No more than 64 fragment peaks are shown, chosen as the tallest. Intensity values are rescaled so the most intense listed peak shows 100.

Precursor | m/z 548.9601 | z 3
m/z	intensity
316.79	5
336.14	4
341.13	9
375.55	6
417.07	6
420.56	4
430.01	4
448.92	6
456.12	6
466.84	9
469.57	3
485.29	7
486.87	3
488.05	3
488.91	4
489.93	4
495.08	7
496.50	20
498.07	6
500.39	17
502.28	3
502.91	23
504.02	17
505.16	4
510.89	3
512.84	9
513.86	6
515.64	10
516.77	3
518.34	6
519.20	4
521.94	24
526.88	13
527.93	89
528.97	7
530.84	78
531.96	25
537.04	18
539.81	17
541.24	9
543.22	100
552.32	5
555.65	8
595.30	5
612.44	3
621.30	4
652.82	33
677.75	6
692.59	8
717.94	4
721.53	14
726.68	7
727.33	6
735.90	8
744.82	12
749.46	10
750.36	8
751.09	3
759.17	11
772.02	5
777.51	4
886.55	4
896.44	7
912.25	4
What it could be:
#1 RPPVVTVM(+15.99)GHVDHGK - firm, 99%
Modifications: oxidation on M8 | Molecular formula: C71H117N23O20S | Theoretical neutral mass: 1643.8566 Da | Intensity explained: 30% | Bond coverage: 5 of 14 | Protein: Translation initiation factor IF-2 (infB, A0ABT5UM31) | Position in protein: 308-322 | Organism: Eubacterium limosum
Annotated peaks: 341.13 y3, 500.39 b14^3+, 537.04 b10-H2O^2+, 539.81 y10-H2O^2+, 543.22 precursor-H2O^3+, 652.82 b12^2+, 692.59 y6, 721.53 b13^2+, 744.82 y14^2+, 749.46 y7 or b7

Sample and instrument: The sample originates from Eubacterium limosum. Recorded for this sample: strain: ATCC 8486; genome: CP019962.1; material: cells; treatment: gamma-butyrobetaine as growth substrate; dose: 50 mM; medium: defined anaerobic low salt medium. Protease: trypsin. The mass spectrometer was Orbitrap Fusion. Fragment tolerance: 0.5 m/z.